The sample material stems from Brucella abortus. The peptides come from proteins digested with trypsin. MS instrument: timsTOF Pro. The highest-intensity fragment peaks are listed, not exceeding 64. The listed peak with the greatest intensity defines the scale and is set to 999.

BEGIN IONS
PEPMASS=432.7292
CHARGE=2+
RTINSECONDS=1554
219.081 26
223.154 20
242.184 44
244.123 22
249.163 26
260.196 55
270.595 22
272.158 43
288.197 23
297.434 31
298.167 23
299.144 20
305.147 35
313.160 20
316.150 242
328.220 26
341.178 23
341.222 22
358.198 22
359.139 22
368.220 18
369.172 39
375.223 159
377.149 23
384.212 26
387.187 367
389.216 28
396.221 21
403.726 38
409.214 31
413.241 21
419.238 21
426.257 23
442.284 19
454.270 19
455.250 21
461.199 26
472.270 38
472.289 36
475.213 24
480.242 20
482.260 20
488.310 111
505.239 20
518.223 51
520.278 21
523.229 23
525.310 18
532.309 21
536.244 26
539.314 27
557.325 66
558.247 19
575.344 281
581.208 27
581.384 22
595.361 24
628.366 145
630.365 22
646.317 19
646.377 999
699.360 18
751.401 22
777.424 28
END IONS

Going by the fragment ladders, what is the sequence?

With m/z 432.7292 and charge 2+, the precursor has a neutral mass of 863.444 Da.

Here is the y series, read from the C-terminus and starting from water plus a proton (19.018):
y2 260.196: +241.178 = a gap, perhaps K + L/I
y3 375.223: +115.027 = D
y4 488.310: +113.087 = L/I
y5 575.344: +87.034 = S
y6 646.377: +71.033 = A
y7 777.424: +131.047 = M
Taking the last y ion from MH+ leaves 87.03 = S

b ladder, read from the N-terminal end, beginning with a proton (1.007):
b2 219.081: +218.074 = a gap, perhaps A + M(+15.99), or M + S
b4 377.149: +158.068 = a gap, perhaps A + S, or G + T

The steps fix SMASLD<gap 241.178>, where a mass stands for residues that they leave open. L = Leu or Ile.

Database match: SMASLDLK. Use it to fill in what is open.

LK accounts for the 241.178 gap (calc. 241.179).
The whole peptide comes to 863.442 Da, against 863.444 measured.

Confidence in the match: 0.99
Ions assigned:
219.081  b2
260.196  y2
316.150  SLD internal
358.198  y3-NH3
359.139  b4-H2O
375.223  y3
377.149  b4
387.187  ASLD internal
389.216  y7++
488.310  y4
557.325  y5-H2O
575.344  y5
628.366  y6-H2O
646.377  y6
777.424  y7